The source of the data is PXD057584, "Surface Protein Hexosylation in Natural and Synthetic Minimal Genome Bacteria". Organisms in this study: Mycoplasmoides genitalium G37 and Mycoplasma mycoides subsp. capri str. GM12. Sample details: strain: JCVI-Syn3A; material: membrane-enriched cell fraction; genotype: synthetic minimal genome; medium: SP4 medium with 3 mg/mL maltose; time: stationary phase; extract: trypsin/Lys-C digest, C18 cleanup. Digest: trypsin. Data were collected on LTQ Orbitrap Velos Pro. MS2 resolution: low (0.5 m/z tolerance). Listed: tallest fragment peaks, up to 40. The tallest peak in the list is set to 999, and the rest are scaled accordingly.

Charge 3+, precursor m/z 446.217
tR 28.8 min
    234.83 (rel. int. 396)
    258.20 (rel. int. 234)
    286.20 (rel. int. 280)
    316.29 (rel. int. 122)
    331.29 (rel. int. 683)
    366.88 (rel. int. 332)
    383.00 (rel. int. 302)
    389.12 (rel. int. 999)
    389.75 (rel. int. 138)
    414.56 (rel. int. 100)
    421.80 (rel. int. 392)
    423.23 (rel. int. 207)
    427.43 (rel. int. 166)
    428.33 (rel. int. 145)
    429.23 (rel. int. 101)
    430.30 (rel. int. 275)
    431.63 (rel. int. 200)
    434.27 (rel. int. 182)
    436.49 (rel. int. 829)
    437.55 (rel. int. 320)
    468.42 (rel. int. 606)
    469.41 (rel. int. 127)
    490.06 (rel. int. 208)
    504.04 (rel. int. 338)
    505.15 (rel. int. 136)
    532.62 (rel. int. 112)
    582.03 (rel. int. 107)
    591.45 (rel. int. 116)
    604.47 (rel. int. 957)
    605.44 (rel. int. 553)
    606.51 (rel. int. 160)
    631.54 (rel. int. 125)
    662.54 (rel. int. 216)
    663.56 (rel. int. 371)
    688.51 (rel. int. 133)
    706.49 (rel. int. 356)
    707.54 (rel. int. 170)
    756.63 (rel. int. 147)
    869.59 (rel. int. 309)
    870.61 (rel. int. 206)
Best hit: [+57.0215]-DRFETYHGVR
Match confidence: 40%
Competing matches: D[+57.0215]RFETYHGVR (confidence 15%); DRFE[+57.0215]TYHGVR (confidence 10%)
Same sequence; the site is what is uncertain.
Precursor neutral mass: 1335.629 Da
Fragment assignments, assuming the first: [(331.29, "y3"), (468.42, "y4"), (234.83, "y4^2+"), (631.54, "y5"), (316.29, "y5^2+"), (366.88, "y6^2+"), (431.63, "y7^2+"), (389.12, "y9^3+"), (706.49, "b5"), (869.59, "b6"), (504.04, "b7^2+"), (532.62, "b8^2+"), (582.03, "b9^2+"), (469.41, "y4 13C"), (707.54, "b5 13C"), (870.61, "b6 13C")]